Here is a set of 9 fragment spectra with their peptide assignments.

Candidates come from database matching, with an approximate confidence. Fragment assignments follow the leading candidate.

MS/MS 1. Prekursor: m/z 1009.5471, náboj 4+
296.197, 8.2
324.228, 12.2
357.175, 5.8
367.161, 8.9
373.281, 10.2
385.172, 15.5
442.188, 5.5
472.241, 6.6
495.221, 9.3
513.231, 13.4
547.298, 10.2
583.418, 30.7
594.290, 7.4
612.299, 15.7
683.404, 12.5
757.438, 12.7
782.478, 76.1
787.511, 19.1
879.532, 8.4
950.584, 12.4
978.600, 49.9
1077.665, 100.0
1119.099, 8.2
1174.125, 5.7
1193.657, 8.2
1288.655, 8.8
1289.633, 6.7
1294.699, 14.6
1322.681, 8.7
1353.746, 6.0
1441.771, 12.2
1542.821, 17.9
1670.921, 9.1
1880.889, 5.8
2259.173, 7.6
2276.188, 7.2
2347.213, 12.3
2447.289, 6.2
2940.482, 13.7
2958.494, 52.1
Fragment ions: b11 at 1077.665, b8 at 782.478, y27 at 2958.494, b10 at 978.600, y5 at 583.418, y7 at 787.511, y13 at 1542.821, int(PGTE) at 385.172, y11 at 1294.699, int(PGTEGA) at 513.231, b7 at 683.404, y8 at 950.584, y20 at 2347.213, y12 at 1441.771, int(PII) at 324.228, y3 at 373.281, y14 at 1670.921, b9 at 879.532, y10 at 1193.657, b3-NH3 at 296.197, y19-NH3 at 2259.173, y19 at 2276.188, int(AADV) at 357.175, y20++ at 1174.125
What it could be:
1) KLAIAADVPVVPGTEGAVATFEEVKTFTDQYGFPIIIK 0.90
Elemental formula: C189H296N42O55

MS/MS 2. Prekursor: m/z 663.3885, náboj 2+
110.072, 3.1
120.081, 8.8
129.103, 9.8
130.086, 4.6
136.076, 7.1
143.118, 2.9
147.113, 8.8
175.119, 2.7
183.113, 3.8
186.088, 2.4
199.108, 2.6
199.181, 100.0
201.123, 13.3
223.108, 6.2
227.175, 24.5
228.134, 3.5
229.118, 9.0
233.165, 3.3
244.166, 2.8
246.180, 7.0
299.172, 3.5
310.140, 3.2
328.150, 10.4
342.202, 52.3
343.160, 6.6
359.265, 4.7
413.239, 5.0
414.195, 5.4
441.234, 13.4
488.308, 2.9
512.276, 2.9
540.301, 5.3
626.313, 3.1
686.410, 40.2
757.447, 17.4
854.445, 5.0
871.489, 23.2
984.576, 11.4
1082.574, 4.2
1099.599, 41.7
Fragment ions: a2 at 199.181, b3 at 342.202, y10 at 1099.599, y6 at 686.410, b2 at 227.175, y8 at 871.489, y7 at 757.447, int(PTEI) at 441.234, int(ID-CO) at 201.123, y9 at 984.576, int(PTE) at 328.150, y1-H2O at 129.103, int(ID) at 229.118, y1 at 147.113, y2 at 246.180, int(DLN) at 343.160, int(DLNA) at 414.195, int(PTEIV) at 540.301, y3 at 359.265, y1-NH3 at 130.086, y10-NH3 at 1082.574, int(LN) at 228.134, int(LNA) at 299.172, int(PTE-H2O) at 310.140, y4 at 488.308, int(PT) at 199.108, int(NA) at 186.088
What it could be:
1) LIDLNAPTEIVK 0.99
Elemental formula: C60H104N14O19
Source protein: Small ribosomal subunit protein uS10 domain-containing protein (BJF96_g6860, A0A2J8FD94)
Residues: 87-98

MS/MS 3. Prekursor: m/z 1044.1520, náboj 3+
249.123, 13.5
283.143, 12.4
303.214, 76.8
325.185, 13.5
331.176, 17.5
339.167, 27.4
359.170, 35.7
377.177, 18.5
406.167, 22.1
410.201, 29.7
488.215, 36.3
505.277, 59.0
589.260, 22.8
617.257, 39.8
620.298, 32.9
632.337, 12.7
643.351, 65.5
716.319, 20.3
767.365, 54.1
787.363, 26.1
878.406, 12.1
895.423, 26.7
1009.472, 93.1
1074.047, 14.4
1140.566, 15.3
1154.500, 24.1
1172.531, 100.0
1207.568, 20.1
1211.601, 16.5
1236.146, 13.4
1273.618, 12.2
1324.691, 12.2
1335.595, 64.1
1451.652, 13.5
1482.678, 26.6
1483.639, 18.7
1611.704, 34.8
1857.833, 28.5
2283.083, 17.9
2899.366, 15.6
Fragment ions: y9 at 1172.531, y8 at 1009.472, y2 at 303.214, y10 at 1335.595, y4 at 505.277, y6 at 767.365, int(PNFEE) at 617.257, int(PNFE) at 488.215, int(PNF) at 359.170, y12 at 1611.704, y5 at 620.298, y14 at 1857.833, y7 at 895.423, y11 at 1482.678, b5 at 589.260, int(PNFEEV) at 716.319, b11 at 1273.618, y7-NH3 at 878.406
What it could be:
1) (+42.01)-STPNFEEVAKQFVEFYYNQFDSDRK 0.99
Elemental formula: C143H200N34O46
Source protein: Nuclear transport factor 2 (BJF96_g87, A0A2J8CQF1)
Residues: 2-26

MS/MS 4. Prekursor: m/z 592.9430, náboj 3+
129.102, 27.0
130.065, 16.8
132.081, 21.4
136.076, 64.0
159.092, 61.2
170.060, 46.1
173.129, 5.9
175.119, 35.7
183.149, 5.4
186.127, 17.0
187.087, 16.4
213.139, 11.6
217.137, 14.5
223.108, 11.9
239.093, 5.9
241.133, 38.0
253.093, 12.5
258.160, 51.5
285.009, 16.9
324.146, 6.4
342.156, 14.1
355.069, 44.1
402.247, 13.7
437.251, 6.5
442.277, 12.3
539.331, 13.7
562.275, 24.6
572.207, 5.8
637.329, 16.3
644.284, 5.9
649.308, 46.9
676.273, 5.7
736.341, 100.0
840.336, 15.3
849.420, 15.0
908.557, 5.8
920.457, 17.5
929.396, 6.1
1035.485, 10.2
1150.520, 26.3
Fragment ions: y6 at 736.341, immonium W at 159.092, a2 at 258.160, y5 at 649.308, y1 at 175.119, y10 at 1150.520, y4 at 562.275, y8 at 920.457, y7 at 849.420, int(GFH) at 342.156, y3 at 402.247, int(HD) at 253.093, y9 at 1035.485, y11++ at 644.284
What it could be:
1) WVGFHDDALSSC(+57.02)NLR 0.99
Elemental formula: C77H113N23O24S
Source protein: Uncharacterized protein (BJF96_g1741, A0AA45AQG4)
Residues: 247-261

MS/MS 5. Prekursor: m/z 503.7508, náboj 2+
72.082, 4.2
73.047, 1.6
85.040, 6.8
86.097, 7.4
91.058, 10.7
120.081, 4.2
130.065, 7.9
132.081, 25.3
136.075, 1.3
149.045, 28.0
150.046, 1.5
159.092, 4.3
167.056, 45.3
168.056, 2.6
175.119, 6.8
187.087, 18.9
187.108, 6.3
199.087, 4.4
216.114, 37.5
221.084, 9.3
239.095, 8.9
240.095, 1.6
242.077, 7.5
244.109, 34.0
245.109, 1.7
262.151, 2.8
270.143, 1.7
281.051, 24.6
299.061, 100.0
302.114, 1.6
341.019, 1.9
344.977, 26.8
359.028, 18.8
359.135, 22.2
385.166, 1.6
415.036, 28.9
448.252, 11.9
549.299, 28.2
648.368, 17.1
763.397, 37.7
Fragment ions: y7 at 763.397, a2 at 216.114, b2 at 244.109, y5 at 549.299, b3 at 359.135, y6 at 648.368, y4 at 448.252, y1 at 175.119, immonium W at 159.092, immonium V at 72.082, y2 at 262.151
What it could be:
1) GWDVTSVSR 0.99
Elemental formula: C43H67N13O15
Source protein: NAD-dependent epimerase/dehydratase domain-containing protein (BJF96_g9136, A0A2J8DWX4)
Residues: 30-38

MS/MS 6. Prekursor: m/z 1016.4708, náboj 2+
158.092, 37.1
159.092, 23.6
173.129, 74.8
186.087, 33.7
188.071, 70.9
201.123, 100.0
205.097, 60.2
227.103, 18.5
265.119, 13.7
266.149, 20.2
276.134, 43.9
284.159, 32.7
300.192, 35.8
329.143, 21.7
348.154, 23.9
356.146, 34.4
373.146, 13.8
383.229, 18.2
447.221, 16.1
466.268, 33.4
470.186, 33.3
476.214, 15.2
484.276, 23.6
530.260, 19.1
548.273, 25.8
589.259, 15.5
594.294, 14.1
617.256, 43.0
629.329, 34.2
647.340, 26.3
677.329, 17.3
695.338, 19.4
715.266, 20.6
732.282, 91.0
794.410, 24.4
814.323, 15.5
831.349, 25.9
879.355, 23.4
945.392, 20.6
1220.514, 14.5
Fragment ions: b2 at 201.123, int(PEENFD) at 732.282, a2 at 173.129, y1 at 205.097, y2 at 276.134, int(PEENF) at 617.256, b3 at 300.192, int(PEE) at 356.146, int(PEEN) at 470.186, b6-H2O at 647.340, b7-H2O at 794.410, b5-H2O at 484.276, immonium W at 159.092, int(DVN) at 329.143, b4-H2O at 383.229, int(NFDV) at 476.214, y10 at 1220.514
What it could be:
1) TVVTTYFPEENFDVNAW 0.90
Elemental formula: C95H130N20O30

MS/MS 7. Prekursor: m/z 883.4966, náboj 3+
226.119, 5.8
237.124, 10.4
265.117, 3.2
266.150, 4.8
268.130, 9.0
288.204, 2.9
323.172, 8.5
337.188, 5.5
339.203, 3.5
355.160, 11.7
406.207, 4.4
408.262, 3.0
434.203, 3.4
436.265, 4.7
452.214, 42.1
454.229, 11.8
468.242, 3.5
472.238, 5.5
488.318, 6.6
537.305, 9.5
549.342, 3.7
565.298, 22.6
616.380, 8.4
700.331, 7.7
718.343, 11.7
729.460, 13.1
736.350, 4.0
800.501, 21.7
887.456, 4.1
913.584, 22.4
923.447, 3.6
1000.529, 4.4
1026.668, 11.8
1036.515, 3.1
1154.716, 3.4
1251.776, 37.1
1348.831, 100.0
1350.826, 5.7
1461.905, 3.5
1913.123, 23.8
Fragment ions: y12 at 1348.831, int(PPAAD) at 452.214, y11 at 1251.776, y18 at 1913.123, int(PPAADL) at 565.298, y8 at 913.584, y7 at 800.501, y6 at 729.460, y9 at 1026.668, b7-H2O at 718.343, int(PAAD) at 355.160, a2 at 237.124, int(PPQ) at 323.172, y5 at 616.380, y4 at 488.318, int(PQ) at 226.119, int(PPAA) at 337.188, int(PSTSV) at 472.238, int(PPA) at 266.150, b7 at 736.350, int(PPQIL) at 549.342, int(PQI) at 339.203, int(PAADL) at 468.242, y13 at 1461.905, y10 at 1154.716, b2 at 265.117, y2 at 288.204
What it could be:
1) TYPSTSVPPAADLPPQILALQSLLR 0.99
Elemental formula: C121H198N30O36

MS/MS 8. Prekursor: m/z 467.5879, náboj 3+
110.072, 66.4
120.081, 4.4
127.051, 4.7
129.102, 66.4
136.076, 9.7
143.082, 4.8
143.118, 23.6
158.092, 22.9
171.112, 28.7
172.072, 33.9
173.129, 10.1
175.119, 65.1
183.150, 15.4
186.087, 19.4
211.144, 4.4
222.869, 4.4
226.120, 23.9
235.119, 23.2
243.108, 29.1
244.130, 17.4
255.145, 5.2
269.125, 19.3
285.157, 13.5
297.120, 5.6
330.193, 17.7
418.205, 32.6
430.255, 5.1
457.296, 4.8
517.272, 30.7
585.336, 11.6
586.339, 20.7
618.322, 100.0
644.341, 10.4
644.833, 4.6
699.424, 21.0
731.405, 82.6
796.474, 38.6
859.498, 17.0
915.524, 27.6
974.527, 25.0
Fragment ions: y5 at 618.322, y6 at 731.405, y1 at 175.119, int(GN) at 172.072, y3 at 418.205, y4 at 517.272, int(GNA) at 243.108, b2 at 171.112, y8 at 974.527, a2 at 143.118, y1-NH3 at 158.092, int(NA) at 186.087, int(DK) at 244.130, y7 at 859.498, b3 at 285.157, y12++ at 644.341, y7++ at 430.255, int(AA) at 143.082
What it could be:
1) LGNAADKLTVQDR 0.99
Elemental formula: C58H101N19O21

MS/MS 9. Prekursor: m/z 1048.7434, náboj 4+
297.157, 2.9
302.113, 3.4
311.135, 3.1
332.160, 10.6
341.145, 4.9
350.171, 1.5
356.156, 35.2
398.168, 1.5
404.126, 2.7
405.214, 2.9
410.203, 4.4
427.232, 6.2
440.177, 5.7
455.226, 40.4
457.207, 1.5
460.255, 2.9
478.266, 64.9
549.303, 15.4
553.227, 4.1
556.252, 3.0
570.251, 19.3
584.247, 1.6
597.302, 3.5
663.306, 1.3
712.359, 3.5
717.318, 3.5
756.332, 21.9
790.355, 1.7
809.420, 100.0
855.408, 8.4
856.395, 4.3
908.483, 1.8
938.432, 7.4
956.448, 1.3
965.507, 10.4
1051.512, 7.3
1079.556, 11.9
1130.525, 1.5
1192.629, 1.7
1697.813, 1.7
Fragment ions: y7 at 809.420, y4 at 478.266, b4 at 455.226, b3 at 356.156, b6 at 756.332, b5 at 570.251, y5 at 549.303, y10 at 1079.556, int(PYA) at 332.160, y9 at 965.507, b7 at 855.408, b8-H2O at 938.432, b9-H2O at 1051.512, a4 at 427.232, int(PAGD) at 341.145, b5-NH3 at 553.227, int(DW) at 302.113, y4-H2O at 460.255, y7++ at 405.214, int(ENC(+57.02)) at 404.126, y8 at 908.483, y11 at 1192.629, int(PAGDGW) at 584.247, int(QNVD) at 457.207, int(PAGDG) at 398.168, b8 at 956.448
What it could be:
1) (+42.01)-AQNVDWVTLVENC(+57.02)PAGDGWGPSVTSDTTLNGVPYAPFSK 0.90
Elemental formula: C186H275N47O62S

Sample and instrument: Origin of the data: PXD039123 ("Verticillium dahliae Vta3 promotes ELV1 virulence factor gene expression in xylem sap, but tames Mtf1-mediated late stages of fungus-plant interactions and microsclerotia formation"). The analysed material came from Verticillium dahliae JR2. The study examines how the transcription factor Vta3 of the tomato wilt fungus Verticillium dahliae controls virulence genes and the regulator Mtf1. For proteomics, GFP-Trap pull-downs from the wild type, a free-GFP strain and a Vta3-GFP strain tested whether Mtf1 co-purifies with Vta3. Mycelium grown 5 days in potato dextrose medium; protein extraction, GFP-Trap agarose pull-down, chloroform-methanol extraction, trypsin digest with RapiGest, StageTip cleanup; nanoLC-MS/MS on Q Exactive HF (HCD), MaxQuant/Perseus label-free analysis. Enzyme used for proteolysis: trypsin. Acquisition instrument: Q Exactive HF. Charge deconvolution was applied to those fragments whose charge was readable.